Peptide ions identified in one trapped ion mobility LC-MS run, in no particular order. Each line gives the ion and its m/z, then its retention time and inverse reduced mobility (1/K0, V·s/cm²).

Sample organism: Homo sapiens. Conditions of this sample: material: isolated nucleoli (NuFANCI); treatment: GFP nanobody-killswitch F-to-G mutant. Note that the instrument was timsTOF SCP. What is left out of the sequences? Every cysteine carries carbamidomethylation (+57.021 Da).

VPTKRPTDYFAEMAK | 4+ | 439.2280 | 30.6 min | 0.753
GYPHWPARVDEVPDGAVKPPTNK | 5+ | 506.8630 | 31.7 min | 0.870
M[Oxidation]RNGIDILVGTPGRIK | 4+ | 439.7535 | 33.6 min | 0.775
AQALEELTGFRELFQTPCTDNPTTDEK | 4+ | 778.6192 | 52.8 min | 0.940
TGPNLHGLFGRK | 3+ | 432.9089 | 27.4 min | 0.734
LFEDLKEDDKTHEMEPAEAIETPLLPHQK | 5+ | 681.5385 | 41.1 min | 0.965
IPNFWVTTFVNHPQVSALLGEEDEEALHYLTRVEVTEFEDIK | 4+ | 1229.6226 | 62.9 min | 1.285
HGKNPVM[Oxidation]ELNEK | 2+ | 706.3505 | 13.4 min | 0.958
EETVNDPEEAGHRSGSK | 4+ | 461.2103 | 11.3 min | 0.756
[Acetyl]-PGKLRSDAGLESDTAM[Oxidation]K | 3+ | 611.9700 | 19.2 min | 0.821
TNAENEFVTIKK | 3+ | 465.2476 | 22.7 min | 0.723
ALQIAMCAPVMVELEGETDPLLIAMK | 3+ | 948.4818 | 63.2 min | 1.206
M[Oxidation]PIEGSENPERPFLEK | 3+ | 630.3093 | 27.3 min | 0.948
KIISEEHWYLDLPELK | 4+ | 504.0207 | 45.9 min | 0.800
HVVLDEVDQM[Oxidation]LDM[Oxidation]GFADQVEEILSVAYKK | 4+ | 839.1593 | 62.4 min | 1.026
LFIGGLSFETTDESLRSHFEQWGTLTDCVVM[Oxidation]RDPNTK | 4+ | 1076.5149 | 56.2 min | 1.209
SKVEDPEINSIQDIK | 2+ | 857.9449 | 28.8 min | 1.084
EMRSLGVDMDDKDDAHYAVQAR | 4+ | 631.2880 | 26.8 min | 0.883
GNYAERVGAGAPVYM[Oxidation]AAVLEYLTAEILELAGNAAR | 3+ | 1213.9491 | 64.7 min | 1.169
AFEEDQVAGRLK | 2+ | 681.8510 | 23.6 min | 1.019
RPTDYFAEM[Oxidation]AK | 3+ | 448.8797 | 20.1 min | 0.743
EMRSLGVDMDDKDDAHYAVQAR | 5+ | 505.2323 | 26.9 min | 0.861
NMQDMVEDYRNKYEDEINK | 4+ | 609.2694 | 36.7 min | 0.863
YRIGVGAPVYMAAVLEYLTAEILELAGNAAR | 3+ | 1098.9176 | 66.0 min | 1.132
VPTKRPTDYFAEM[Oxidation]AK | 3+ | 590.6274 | 21.8 min | 0.834
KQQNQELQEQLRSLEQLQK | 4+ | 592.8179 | 36.5 min | 0.803